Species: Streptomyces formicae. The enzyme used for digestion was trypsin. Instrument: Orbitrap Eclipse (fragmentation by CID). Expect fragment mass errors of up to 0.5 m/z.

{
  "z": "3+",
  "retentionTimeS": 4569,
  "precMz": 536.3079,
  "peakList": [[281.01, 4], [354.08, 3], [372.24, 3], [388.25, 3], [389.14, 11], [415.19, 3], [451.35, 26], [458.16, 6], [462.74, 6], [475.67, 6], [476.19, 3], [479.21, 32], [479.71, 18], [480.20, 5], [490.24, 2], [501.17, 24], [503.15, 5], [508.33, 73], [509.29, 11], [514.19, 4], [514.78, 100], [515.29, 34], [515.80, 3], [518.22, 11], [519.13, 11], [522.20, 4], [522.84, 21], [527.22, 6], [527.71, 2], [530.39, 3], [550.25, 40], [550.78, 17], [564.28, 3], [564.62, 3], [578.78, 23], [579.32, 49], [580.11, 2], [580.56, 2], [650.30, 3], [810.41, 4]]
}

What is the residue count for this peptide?
10 residues in total.

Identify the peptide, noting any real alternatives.
1. (tmtpro)-TAFADFAAGK(tmtpro)	99%

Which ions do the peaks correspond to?
451.35 [y(1)], 508.33 [y(2)], 579.32 [y(3)], 650.30 [y(4)], 810.41 [b(5)], 479.21 [b(6)++], 514.78 [b(7)++], 550.25 [b(8)++], 578.78 [b(9)++], 509.29 [y(2) isotope]